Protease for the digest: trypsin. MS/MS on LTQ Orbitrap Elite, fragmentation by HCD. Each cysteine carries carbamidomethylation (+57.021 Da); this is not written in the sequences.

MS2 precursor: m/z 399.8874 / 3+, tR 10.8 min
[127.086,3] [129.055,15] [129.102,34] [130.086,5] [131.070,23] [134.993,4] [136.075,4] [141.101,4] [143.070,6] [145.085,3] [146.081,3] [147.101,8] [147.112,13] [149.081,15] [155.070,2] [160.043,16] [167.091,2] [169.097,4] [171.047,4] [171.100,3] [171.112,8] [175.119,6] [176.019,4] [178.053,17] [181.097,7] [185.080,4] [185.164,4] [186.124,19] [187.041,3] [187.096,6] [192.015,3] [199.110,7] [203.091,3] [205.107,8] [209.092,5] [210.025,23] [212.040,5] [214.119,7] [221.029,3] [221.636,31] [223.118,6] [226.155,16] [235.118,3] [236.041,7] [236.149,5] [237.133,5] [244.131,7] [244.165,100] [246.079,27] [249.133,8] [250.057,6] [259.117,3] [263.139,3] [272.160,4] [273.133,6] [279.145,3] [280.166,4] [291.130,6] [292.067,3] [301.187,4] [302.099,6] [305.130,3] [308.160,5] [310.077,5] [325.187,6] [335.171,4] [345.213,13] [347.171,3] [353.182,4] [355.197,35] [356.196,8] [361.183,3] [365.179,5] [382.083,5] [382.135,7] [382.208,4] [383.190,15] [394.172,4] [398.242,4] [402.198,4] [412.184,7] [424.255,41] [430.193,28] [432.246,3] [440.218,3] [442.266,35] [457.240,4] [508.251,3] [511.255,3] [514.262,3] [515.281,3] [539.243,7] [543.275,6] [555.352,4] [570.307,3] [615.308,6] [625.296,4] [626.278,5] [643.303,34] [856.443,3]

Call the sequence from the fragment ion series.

The precursor ion at m/z 399.8874 carries charge 3+, so its neutral mass is 1196.640 Da.

y series, read from the C-terminus, beginning at water plus a proton (19.018):
y1 147.112: +128.094 = K
y2 244.165: +97.053 = P
y3 345.213: +101.048 = T
y4 442.266: +97.053 = P
y5 555.352: +113.086 = L/I
y? 856.443: +301.091 = a gap consistent with D + W
Between the last y ion and the whole peptide (MH+): 341.20 = an unread stretch

b ladder, read from the N-terminal end, beginning with a proton (1.007):
b2 214.119: +213.112 = a gap consistent with G + R, or N + V
b4 457.240: +243.121 = a gap consistent with D + K, or R + S
b5 514.262: +57.022 = G
b6 643.303: +129.041 = E

From b 214.119, y 856.443 and the neutral mass: 128.09 = K
From b 457.240, y 856.443 and the neutral mass: 115.03 = D

These steps get as far as (213.112 Da)KDGELPTPK, leaving the gaps open. I and L are not distinguished.

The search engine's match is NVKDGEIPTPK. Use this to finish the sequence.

NV accounts for the 213.112 gap (calc. 213.111).
Total: 1196.640 Da calculated, 1196.640 Da from the precursor.

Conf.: very high
Annotation: y1-H2O 129.102, y1-NH3 130.086, y1 147.112, a2 186.124, b2 214.119, y4++ 221.636, y2-H2O 226.155, y2 244.165, int DGE 302.099, b3-NH3 325.187, y3 345.213, y4-H2O 424.255, int KDGE 430.193, b4-NH3 440.218, y4 442.266, b4 457.240, b5 514.262, y5 555.352, a6 615.308, b6-H2O 625.296, b6-NH3 626.278, b6 643.303, y8 856.443